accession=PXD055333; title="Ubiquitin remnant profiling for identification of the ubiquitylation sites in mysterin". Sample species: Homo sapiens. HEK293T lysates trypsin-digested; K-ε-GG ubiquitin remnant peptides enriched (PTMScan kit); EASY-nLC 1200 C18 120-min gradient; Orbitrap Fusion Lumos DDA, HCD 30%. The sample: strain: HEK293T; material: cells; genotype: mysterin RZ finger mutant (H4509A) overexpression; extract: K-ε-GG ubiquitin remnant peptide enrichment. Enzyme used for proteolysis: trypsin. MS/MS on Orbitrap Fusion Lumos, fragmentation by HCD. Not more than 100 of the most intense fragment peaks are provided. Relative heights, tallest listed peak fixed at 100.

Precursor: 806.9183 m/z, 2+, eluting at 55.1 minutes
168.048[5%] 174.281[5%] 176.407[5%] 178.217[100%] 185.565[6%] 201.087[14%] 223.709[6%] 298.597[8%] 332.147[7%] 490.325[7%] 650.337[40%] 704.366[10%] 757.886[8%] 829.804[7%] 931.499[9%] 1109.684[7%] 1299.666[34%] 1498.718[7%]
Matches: {"EALPDGVNISK[GG]EAR": 0.90}
PTMs: a diglycine remnant of ubiquitin on K11
Chemical formula: C67H113N21O25
Monoisotopic mass: 1611.8216 Da
Mass error: +0.2 ppm
Intensity explained: 38%
Backbone bonds with an ion: 4 of 13
Species: Homo sapiens
Measured neutral mass: 1611.822 Da
Order not shown by the fragments: E1-A2, P4-V7, N8-I9, S10-R14
Fragment assignments: 704.366 -> y5, 931.499 -> y7, 1299.666 -> y11, 650.337 -> y11^2, 201.087 -> b2